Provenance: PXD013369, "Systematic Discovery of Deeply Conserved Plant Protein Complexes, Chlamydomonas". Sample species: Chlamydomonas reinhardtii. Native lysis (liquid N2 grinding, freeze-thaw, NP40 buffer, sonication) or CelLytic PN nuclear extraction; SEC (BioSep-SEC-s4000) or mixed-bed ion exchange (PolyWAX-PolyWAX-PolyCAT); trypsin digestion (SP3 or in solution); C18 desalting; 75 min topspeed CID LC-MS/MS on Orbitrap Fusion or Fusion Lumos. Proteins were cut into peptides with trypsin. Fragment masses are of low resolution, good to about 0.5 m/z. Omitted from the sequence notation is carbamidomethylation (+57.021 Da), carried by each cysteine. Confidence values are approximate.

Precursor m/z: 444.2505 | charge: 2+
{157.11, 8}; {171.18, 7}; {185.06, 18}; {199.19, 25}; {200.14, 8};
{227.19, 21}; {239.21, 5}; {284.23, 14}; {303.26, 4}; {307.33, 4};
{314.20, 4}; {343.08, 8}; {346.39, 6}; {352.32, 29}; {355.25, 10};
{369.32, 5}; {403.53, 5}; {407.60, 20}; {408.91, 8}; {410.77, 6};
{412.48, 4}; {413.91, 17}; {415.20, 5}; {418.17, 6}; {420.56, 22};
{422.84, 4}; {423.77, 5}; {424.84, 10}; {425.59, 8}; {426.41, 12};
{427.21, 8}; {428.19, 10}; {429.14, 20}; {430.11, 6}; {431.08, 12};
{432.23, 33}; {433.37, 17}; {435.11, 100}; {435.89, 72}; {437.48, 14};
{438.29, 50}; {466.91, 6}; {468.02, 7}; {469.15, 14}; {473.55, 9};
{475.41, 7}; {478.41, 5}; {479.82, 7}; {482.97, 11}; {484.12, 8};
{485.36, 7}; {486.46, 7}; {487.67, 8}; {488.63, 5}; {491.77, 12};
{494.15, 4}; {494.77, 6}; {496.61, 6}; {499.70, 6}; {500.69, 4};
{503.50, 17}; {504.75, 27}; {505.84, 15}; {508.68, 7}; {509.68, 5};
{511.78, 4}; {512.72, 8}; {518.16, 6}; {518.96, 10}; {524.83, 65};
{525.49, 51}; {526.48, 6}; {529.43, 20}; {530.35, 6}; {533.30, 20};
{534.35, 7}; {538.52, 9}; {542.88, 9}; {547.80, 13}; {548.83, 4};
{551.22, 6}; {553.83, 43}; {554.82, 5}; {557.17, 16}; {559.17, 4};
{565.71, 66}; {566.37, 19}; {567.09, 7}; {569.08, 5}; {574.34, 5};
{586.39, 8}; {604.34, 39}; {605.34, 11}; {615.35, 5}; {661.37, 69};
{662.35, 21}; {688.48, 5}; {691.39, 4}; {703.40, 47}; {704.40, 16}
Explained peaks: 303.26 (y2+ +QR) | 432.23 (y3+ +E) | 533.30 (y4+ +T) | 604.34 (y5+ +A) | 703.40 (y6+ +V) | 352.32 (y6++) | 185.06 (b2+ +AL) | 284.23 (b3+ +V) | 355.25 (b4+ +A) | 415.20 (y3-NH3+) | 438.29 (b5-H2O+) | 435.11 (precursor-H2O++) | 534.35 (y4+ isotope) | 605.34 (y5+ isotope) | 704.40 (y6+ isotope)
What it could be:
#1 ALVATEQR, 99%
Modifications: none
Chemical formula: C37H66N12O13
Theoretical neutral mass: 886.4872 Da
Error: -0.9 ppm
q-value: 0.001
From protein: Uncharacterized protein (CHLRE_06g251400v5, A8HYN3)
Residues: 492-499
Neutral mass: 886.486 Da
Stretches of unproven order: A1-L2, Q7-R8